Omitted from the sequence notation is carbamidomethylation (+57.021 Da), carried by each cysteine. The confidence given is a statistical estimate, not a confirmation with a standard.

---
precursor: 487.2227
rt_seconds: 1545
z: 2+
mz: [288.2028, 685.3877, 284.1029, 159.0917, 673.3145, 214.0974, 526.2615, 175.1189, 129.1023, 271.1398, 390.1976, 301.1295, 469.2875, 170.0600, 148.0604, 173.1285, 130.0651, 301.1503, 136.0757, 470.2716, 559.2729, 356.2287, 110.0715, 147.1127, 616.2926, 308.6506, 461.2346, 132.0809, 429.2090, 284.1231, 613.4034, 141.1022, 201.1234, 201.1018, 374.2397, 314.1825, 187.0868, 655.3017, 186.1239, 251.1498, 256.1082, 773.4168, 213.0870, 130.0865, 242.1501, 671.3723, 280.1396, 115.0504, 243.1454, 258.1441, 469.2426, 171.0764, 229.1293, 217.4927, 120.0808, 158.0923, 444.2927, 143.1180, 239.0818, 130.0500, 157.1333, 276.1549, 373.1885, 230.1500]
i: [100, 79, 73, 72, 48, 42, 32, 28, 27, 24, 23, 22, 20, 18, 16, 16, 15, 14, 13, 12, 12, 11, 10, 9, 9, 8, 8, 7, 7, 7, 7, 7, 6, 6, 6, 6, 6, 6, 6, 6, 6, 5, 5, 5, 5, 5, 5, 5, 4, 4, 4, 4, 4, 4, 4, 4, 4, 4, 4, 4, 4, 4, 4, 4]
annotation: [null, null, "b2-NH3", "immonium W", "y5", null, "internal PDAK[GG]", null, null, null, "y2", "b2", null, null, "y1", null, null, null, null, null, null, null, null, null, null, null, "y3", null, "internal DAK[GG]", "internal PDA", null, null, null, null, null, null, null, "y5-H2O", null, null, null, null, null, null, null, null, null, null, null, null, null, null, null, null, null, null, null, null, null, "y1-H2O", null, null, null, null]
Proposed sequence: WNPDAK[GG]E (high, 99%)
PTMs: a diglycine remnant of ubiquitin on K6
Formula: C42H60N12O15
Theoretical neutral mass: 972.4301 Da
Matched intensity: 33%
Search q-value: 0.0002
Source protein: Uncharacterized protein (A0A0F7SWZ2)
Position in protein: 71-77
Neutral mass: 972.431 Da
Order not fixed by the main ion series: W1-N2, P3-D4

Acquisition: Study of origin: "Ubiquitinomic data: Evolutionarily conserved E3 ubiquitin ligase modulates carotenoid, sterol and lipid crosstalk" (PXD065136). Source species: Phaffia rhodozyma. Sample details: strain: CBS 6938; genotype: wild type; material: cells; time: 12 h culture; extract: K-ε-GG ubiquitin remnant peptide enrichment. Peptides were produced with trypsin as the protease. Data were collected with HCD fragmentation on Q Exactive HF-X.